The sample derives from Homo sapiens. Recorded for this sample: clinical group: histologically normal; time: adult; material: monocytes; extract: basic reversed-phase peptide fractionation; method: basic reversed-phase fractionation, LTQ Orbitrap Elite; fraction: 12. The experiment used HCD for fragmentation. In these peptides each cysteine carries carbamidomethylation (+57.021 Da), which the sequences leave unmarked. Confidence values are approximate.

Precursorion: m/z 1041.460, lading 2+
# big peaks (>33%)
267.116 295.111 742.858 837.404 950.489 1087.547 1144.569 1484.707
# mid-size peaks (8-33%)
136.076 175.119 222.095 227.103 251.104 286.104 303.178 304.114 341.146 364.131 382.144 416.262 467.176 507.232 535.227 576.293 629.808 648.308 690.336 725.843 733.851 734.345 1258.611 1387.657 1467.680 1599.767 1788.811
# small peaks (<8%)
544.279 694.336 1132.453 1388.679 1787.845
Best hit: MYSTDPENGHIFNCIQR, confident, 99%
PTMs: only the fixed ones
Chemical formula: C88H132N26O29S2
Theoretical neutral mass: 2080.9095 Da
Cleavages seen: 14 of 16
Protein match: Glutathione S-transferase 3, mitochondrial (MGST3, O14880)
Position in protein: 43-59
Organism: Homo sapiens
Measured neutral mass: 2080.905 Da
Marked peaks: {"y1": 175.119, "y2": 303.178, "y3": 416.262, "y4": 576.293, "y5": 690.336, "y6": 837.404, "y7": 950.489, "y8": 1087.547, "y8 2+": 544.279, "y9": 1144.569, "y10": 1258.611, "y10 2+": 629.808, "y11": 1387.657, "y11 2+": 694.336, "y12": 1484.707, "y12 2+": 742.858, "b2": 295.111, "b3": 382.144, "y12-NH3": 1467.680, "y12-H2O 2+": 733.851, "y12-NH3 2+": 734.345, "b3-H2O": 364.131, "a2": 267.116, "int(PE)": 227.103, "int(YS)": 251.104, "int(STD-H2O)": 286.104, "int(STD)": 304.114, "int(PEN)": 341.146, "int(YSTD)": 467.176, "int(PENGH)": 535.227, "int(PENGHI)": 648.308, "imm(Y)": 136.076}